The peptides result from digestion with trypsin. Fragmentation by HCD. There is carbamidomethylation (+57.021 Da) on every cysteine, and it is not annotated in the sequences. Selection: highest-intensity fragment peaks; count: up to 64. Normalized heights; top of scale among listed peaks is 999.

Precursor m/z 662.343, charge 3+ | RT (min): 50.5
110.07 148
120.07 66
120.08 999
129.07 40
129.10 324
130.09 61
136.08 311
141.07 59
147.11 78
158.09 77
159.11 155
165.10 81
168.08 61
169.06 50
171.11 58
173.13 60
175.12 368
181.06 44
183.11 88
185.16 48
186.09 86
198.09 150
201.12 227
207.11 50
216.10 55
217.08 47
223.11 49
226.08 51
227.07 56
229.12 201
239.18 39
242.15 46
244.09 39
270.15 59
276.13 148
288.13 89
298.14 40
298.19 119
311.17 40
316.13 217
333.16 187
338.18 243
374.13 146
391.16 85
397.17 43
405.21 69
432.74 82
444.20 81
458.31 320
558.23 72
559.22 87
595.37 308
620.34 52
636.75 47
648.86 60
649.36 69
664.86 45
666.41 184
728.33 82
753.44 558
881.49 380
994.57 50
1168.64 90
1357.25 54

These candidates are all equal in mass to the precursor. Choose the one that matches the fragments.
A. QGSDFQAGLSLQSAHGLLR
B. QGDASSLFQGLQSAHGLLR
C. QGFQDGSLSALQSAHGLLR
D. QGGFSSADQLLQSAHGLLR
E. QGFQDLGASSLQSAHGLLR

QGFQDLGASSLQSAHGLLR, candidate E.

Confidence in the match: 0.99
Matched peaks: imm H = 110.07, imm F = 120.08, internal GA = 129.07, a2 = 158.09, b2-18 = 168.08, b2-17 = 169.06, internal LG = 171.11, internal SL-28 = 173.13, y1 = 175.12, internal SL-18 = 183.11, b2 = 186.09, internal QS-18 = 198.09, internal SL = 201.12, internal QS = 216.10, internal DL = 229.12, internal LQ = 242.15, internal QD = 244.09, internal FQ = 276.13, y5^2 = 298.19, b3-17 = 316.13, b3 = 333.16, y8-17^2 = 432.74, y4 = 458.31, b5-18 = 558.23, b5-17 = 559.22, y5 = 595.37, y12^2 = 620.34, y13^2 = 648.86, y13^2 isotope = 649.36, y6 = 666.41, b7-18 = 728.33, y7 = 753.44, y8 = 881.49, y9 = 994.57, y11 = 1168.64